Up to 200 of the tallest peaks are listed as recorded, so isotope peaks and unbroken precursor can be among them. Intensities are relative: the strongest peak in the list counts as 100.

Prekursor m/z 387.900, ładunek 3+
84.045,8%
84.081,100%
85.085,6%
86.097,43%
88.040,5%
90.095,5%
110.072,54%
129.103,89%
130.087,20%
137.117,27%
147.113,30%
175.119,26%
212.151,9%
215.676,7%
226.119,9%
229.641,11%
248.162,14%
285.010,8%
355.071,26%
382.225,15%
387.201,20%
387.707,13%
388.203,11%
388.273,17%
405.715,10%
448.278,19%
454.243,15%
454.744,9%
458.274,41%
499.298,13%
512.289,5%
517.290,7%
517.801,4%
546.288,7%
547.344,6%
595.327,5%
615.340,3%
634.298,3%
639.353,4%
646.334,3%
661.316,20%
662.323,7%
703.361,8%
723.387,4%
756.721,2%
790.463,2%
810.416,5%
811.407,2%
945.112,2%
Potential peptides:
* KDKDKVSLTK (confident)
Modifications: none | Chemical formula: C50H92N14O17 | Calculated mass: 1160.6765 Da | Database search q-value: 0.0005 | Protein match: Ankyrin repeat domain-containing protein 11 (Ankrd11, E9Q4F7) | Neutral mass: 1160.678 Da
Marked peaks:
y1 147.113
y2 248.162
y4 448.278
y5 547.344
y7 790.463
y9++ 517.290
b5 615.340
y1-H2O 129.103
y1-NH3 130.087
b2-H2O 226.119
prec-NH3+++ 382.225
imm. K-NH3 84.081
imm. L/I 86.097
imm. D 88.040
imm. K-NH3 iso1 85.085

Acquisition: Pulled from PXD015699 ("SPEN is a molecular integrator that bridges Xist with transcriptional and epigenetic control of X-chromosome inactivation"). The biological source of the sample is Mus musculus. Experimental condition: material: nuclear extract; extract: GFP-trap immunoprecipitate. Proteins were digested with trypsin. The mass spectrometer used was Q Exactive HF-X, with HCD as the fragmentation method.